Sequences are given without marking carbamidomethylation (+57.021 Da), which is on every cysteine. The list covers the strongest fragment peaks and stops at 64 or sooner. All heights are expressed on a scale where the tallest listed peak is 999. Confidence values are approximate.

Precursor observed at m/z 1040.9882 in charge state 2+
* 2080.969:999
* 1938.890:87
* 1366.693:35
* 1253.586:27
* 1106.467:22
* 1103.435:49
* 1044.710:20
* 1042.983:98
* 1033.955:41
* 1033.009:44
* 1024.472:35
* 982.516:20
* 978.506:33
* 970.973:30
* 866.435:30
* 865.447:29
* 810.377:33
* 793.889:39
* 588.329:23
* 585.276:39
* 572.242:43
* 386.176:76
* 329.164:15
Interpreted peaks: {"588.329": "y4", "865.447": "y7 +GYG", "978.506": "y8 +I", "1938.890": "y18", "329.164": "b3 +AAW", "386.176": "b4 +G", "572.242": "b6 +GE", "2080.969": "parent"}
First choice: AAWGGEGSLGCGIGYGYLHR
Confidence: 90%
Mods: only the fixed ones; Error: +1.6 ppm; Bond coverage: 7 of 19; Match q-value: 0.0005; Source protein: Golgi reassembly-stacking protein 1 (Gorasp1, Q91X51); Specificity: one end was not made by the enzyme; Order not fixed by the main ion series: G5-E6, G7-G12, G14-G16, Y17-R20

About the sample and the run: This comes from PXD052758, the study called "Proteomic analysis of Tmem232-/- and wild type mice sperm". The biological source of the sample is Mus musculus. Sample details: material: sperm from caudal epididymis; time: 8 weeks old; multiplexed genotypes: Tmem232 knockout and wild type. Digestion protease: trypsin. Tandem mass spectra were obtained on timsTOF Pro. Peaks come from MaxQuant's processed lists, in which most multiply charged fragments are given as 1+.